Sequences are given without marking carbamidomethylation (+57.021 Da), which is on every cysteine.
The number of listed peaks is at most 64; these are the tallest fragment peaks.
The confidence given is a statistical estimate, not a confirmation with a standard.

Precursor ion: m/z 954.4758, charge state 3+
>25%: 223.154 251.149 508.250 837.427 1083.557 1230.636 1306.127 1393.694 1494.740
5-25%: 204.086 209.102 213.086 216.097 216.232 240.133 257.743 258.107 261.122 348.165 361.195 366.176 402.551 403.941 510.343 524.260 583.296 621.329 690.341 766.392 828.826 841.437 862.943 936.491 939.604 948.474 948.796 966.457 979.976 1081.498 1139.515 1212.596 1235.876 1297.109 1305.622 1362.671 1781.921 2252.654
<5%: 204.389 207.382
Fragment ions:
216.097	int(NT)
223.154	a2
251.149	b2
258.107	int(DAA)
348.165	b3-H2O
361.195	y2
366.176	b3
508.250	b5
524.260	y3
621.329	b6
690.341	b7-H2O
766.392	y5
837.427	y6
936.491	y7
948.474	p-NH3+++
966.457	b9
1083.557	y8
1212.596	y20++
1230.636	y9
1297.109	y22-NH3++
1305.622	y22++
1306.127	y22++ M+1
1393.694	y10
1494.740	y11
Top candidate: HIDAALSEENTGKTYFFVANKYWR picked at isotope +1
Certainty: high
Formula: C132H190N34O38 | Matched intensity: 73% | Backbone bonds with an ion: 15 of 23 | Species: Homo sapiens | Observed mass: 2860.406 Da (M+1 peak) | Order not shown by the fragments: H1-I2, S7-E9, N10-K13, N20-K21, W23-R24

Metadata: Sample organism: Homo sapiens. The sample: strain: MDA-MB-231; material: conditioned medium (secretome); method: SILAC, Q Exactive. For digestion, trypsin was used. The fragmentation method was HCD.